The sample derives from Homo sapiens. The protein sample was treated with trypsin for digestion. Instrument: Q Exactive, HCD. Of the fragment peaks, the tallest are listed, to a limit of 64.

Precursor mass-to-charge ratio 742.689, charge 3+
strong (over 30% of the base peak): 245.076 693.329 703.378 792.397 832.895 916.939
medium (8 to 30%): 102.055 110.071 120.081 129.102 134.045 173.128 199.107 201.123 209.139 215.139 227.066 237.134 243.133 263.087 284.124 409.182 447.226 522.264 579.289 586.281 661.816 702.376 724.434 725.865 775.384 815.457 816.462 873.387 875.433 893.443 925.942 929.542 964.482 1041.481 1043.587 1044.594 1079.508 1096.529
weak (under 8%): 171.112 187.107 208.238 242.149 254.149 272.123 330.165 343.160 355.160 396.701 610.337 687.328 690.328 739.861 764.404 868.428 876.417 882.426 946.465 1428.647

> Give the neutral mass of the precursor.
Taking the proton mass 1.00728 off the m/z and then multiplying by 3 gives 2225.045 Da.

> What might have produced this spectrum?
HVGDLGNVTADKDGVADVSIED, 0.99

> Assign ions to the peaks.
* 134.045 = y(1)
* 263.087 = y(2)
* 237.134 = b(2)
* 409.182 = b(4)
* 522.264 = b(5)
* 579.289 = b(6)
* 693.329 = b(7)
* 792.397 = b(8)
* 396.701 = b(8)++
* 893.443 = b(9)
* 447.226 = b(9)++
* 964.482 = b(10)
* 1079.508 = b(11)
* 661.816 = b(13)++
* 690.328 = b(14)++
* 739.861 = b(15)++
* 775.384 = b(16)++
* 832.895 = b(17)++
* 882.426 = b(18)++
* 925.942 = b(19)++
* 245.076 = y(2)-H2O
* 875.433 = b(9)-H2O
* 876.417 = b(9)-NH3
* 946.465 = b(10)-H2O
* 916.939 = b(19)-H2O++
* 209.139 = a(2)
* 764.404 = a(8)
* 171.112 = int. LG
* 173.128 = int. VT-CO
* 187.107 = int. VS
* 201.123 = int. VT
* 215.139 = int. IE-CO
* 243.133 = int. IE
* 272.123 = int. VGD
* 330.165 = int. SIE
* 343.160 = int. GDLG
* 102.055 = imm. E
* 110.071 = imm. H

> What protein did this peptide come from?
Superoxide dismutase [Cu-Zn] (SOD1, P00441), residues 81 to 102.

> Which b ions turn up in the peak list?
b2, b4, b5, b6, b7, b8, b9, b10, b11, b13, b14, b15, b16, b17, b18 and b19.